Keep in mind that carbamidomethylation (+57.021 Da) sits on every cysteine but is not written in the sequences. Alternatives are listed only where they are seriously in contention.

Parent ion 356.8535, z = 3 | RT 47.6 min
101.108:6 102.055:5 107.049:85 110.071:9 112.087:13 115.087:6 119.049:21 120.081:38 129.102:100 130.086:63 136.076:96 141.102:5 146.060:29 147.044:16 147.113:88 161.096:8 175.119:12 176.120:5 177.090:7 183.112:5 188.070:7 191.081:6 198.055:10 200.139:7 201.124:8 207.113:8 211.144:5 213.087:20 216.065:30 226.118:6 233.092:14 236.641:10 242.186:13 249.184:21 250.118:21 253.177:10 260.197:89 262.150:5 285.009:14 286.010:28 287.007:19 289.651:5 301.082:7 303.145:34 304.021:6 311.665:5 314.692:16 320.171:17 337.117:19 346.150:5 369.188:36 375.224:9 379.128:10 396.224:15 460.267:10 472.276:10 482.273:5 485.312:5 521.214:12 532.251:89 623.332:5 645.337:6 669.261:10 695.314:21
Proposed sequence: NYYRPDLK
Match probability: 99%
Also possible: n/a
Monoisotopic mass: 1067.5400 Da | Precursor error: -1.2 ppm | Backbone bonds with an ion: 6 of 7 | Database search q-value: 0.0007 | Precursor neutral mass: 1067.539 Da | Cleavage: one end was not made by the enzyme
Ions assigned: 147.113 [y1], 260.197 [y2], 375.224 [y3], 472.276 [y4], 236.641 [y4 2+], 314.692 [y5 2+], 396.224 [y6 2+], 129.102 [y1-H2O], 130.086 [y1-NH3], 242.186 [y2-H2O], 250.118 [a2], 369.188 [RPD internal], 482.273 [RPDL internal], 532.251 [YRPD internal], 101.108 [immonium K], 112.087 [immonium R-NH3], 136.076 [immonium Y]

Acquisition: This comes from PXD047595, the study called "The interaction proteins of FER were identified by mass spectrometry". Material from Arabidopsis thaliana was analysed. Protease for the digest: trypsin. These are HCD spectra acquired on Q Exactive Plus.